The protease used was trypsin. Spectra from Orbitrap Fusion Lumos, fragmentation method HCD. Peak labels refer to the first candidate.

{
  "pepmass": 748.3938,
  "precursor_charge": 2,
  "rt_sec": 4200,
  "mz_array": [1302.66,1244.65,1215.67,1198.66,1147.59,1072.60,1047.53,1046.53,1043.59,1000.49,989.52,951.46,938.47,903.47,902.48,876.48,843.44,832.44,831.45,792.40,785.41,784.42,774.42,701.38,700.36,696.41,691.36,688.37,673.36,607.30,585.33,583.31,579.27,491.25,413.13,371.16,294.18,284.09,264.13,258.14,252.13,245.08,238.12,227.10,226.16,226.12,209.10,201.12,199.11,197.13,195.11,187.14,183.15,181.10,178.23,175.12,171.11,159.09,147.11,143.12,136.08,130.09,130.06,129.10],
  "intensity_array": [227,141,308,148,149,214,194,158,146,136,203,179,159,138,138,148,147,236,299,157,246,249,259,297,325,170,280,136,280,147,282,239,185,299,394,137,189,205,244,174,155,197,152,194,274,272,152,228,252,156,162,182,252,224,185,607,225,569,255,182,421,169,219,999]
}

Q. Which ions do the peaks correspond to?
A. 175.12 = y(1) +R, 774.42 = y(8), 831.45 = y(9) +G, 902.48 = y(10) +A, 989.52 = y(11) +S, 1046.53 = y(12) +G, 1147.59 = y(13) +T, 1244.65 = y(14) +P, 195.11 = b(2) +PP, 252.13 = b(3) +G, 691.36 = y(16)-NH3^2+, 1047.53 = y(12) M+1

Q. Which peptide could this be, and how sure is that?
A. PPGPTGSAGPPGPPGPR [0.99]

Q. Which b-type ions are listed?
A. b2 and b3.

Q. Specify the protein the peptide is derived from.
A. SH3-containing GRB2-like protein 3-interacting protein 1 (Sgip1, Q8VD37), residues 351 to 367.

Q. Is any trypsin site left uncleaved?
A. No missed cleavages.

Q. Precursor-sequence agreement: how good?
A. Calculation gives m/z 748.3862, hence an error of +10.1 ppm.